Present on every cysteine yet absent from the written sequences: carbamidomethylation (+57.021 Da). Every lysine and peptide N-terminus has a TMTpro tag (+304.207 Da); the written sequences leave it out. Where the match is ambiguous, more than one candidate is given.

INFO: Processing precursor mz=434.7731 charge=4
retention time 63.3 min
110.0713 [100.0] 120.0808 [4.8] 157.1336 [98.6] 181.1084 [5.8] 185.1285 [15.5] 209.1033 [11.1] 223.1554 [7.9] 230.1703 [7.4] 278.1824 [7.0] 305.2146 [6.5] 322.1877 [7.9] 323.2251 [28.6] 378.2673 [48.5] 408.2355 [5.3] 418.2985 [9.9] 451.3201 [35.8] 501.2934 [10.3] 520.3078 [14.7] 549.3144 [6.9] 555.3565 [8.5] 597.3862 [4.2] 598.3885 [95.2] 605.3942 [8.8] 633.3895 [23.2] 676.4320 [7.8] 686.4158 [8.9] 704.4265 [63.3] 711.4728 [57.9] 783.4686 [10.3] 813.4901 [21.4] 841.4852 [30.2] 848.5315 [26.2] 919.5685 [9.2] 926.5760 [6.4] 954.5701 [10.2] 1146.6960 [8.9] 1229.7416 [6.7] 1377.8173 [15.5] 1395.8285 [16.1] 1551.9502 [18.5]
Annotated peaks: 110.0713 is immonium H | 120.0808 is immonium F | 157.1336 is int IA-28 | 181.1084 is int AH-28 | 185.1285 is int IA | 209.1033 is int AH | 305.2146 is cleaved tag | 322.1877 is int IAH | 451.3201 is y1 | 598.3885 is y2 | 676.4320 is a5 | 686.4158 is b5-18 | 704.4265 is b5 | 711.4728 is y3 | 848.5315 is y4 | 919.5685 is y5 | 1146.6960 is y8 | 1229.7416 is y9-18
Peptide: ALTGGIAHLFK 98%
Theoretical neutral mass: 1735.0642 Da | Error: -0.5 ppm | Bonds covered: 7 of 10 | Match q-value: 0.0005 | Organism: Rattus norvegicus | Order taken from the database: A1-T3

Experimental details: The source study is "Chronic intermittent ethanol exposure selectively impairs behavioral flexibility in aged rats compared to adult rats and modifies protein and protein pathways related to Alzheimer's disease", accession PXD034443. The sample analysed here came from Rattus norvegicus. Recorded for this sample: material: hippocampus; time: young adult (8 weeks old at start); tmt mix: ethanol gavage and water gavage rats; fraction: 1. The protease here was trypsin. For these measurements the instrument was Q Exactive HF.